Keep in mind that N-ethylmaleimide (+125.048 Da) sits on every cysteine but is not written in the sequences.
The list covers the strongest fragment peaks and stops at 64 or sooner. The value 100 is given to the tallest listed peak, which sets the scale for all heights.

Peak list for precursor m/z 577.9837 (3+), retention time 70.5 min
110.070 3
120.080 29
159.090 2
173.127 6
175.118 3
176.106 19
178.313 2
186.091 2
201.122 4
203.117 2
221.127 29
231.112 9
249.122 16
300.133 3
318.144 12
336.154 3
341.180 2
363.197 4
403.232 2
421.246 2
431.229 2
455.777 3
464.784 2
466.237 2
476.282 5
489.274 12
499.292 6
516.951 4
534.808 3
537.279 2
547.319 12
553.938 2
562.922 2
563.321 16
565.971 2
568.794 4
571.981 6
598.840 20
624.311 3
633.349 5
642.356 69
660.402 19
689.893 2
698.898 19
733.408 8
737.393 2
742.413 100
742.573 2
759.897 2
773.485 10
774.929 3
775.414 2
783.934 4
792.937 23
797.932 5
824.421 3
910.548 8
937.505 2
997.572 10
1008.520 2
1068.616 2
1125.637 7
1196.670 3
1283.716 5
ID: FTSLSAGASHLLALTSR - 99%
Elemental formula: C76H126N22O24
Calculated mass: 1730.9315 Da
Precursor error: -1.3 ppm
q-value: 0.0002
Neutral mass: 1730.929 Da
Order taken from the database: T15-S16
Ion assignments:
110.07  imm H
120.08  imm F
173.13  internal-SL-28
175.12  y1
201.12  internal-SL
221.13  a2
231.11  b2-18
249.12  b2
318.14  b3-18
336.15  b3
363.20  y3
431.23  b4-18
455.78  y8^2
476.28  y4
499.29  y9^2
534.81  y10^2
547.32  y5
563.32  y11^2
571.98  precursor-18^3
598.84  y12^2
633.35  y13-18^2
642.36  y13^2
660.40  y6
689.89  y14-18^2
698.90  y14^2
733.41  y15-18^2
742.41  y15^2
773.49  y7
783.93  y16-18^2
792.94  y16^2
910.55  y8
997.57  y9
1068.62  y10
1125.64  y11
1196.67  y12
1283.72  y13

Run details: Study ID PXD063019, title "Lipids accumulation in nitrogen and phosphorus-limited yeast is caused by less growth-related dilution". Organisms in this study: Yarrowia lipolytica and Rhodotorula toruloides. Sample details: strain: IFO0880; material: cells; method: label-free data-dependent acquisition, Orbitrap Fusion Lumos. The proteins had been digested by trypsin. Peptides were fragmented with HCD.